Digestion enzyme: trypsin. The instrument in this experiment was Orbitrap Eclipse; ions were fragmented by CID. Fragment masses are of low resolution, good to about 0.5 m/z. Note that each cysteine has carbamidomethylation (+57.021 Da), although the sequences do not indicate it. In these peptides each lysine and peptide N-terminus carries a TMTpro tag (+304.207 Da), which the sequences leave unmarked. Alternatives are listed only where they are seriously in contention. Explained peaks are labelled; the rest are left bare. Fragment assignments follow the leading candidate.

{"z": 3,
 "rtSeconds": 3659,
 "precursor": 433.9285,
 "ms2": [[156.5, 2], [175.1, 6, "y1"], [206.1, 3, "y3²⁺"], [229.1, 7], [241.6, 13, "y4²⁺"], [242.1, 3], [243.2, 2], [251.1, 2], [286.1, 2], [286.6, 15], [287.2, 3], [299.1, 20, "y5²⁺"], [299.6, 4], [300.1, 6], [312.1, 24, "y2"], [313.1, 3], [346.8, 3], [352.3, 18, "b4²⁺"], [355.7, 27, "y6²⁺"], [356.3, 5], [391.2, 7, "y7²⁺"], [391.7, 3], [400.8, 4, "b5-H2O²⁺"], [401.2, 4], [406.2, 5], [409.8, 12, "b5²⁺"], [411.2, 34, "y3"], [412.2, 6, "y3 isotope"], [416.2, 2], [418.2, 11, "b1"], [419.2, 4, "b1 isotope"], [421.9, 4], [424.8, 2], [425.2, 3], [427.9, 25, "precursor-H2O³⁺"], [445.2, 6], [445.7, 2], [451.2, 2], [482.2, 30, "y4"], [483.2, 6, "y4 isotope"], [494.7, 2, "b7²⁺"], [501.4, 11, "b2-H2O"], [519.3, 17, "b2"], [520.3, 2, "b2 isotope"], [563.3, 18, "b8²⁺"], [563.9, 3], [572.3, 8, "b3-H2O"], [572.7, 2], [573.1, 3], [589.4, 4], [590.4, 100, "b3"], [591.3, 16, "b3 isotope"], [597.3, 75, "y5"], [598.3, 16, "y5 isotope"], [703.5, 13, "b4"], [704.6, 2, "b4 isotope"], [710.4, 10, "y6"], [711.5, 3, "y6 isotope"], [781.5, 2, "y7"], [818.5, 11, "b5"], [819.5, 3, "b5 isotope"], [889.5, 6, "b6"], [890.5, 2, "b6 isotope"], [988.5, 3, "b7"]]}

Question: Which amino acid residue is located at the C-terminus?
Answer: Arginine (R)

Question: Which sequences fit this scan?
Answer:
1. LTALDAVHR | 99%

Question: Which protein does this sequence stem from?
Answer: Aminomethyltransferase (gcvT, A0A291QGS8), residues 7 to 15.

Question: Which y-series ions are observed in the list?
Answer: y1, y2, y3, y4, y5, y6 and y7.